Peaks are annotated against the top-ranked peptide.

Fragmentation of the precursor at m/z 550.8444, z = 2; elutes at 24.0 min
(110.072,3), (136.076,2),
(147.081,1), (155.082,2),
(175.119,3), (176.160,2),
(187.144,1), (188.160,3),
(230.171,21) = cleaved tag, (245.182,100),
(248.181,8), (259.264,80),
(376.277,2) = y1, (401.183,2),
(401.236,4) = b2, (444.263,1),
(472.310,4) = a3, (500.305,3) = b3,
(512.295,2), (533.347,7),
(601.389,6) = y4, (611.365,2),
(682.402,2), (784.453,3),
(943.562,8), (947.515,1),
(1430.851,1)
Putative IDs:
1. [TMT6plex]-GNVPGAK[TMT6plex] (0.90)
Modifications: a TMT 6/10/11-plex tag on the N-terminus and a TMT 6/10/11-plex tag on K7
Formula: C43[13C]8H87N11[15N]2O13
Precursor error: -1.2 ppm
Share of listed intensity explained: 14%
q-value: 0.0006
Organism: Bacillus subtilis
Residues whose order the peaks leave open: G1-N2, P4-A6

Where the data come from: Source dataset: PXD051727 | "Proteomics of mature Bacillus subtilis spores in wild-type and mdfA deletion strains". The material is from Bacillus subtilis PY79. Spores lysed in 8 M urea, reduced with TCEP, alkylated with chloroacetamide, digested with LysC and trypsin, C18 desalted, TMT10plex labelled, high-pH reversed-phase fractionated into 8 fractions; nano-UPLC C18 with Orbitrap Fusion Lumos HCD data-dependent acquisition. Conditions of this sample: strain: PY79; material: mature spores; extract: high pH reversed-phase peptide fraction; fraction: 5. Peptides were generated by digestion with trypsin.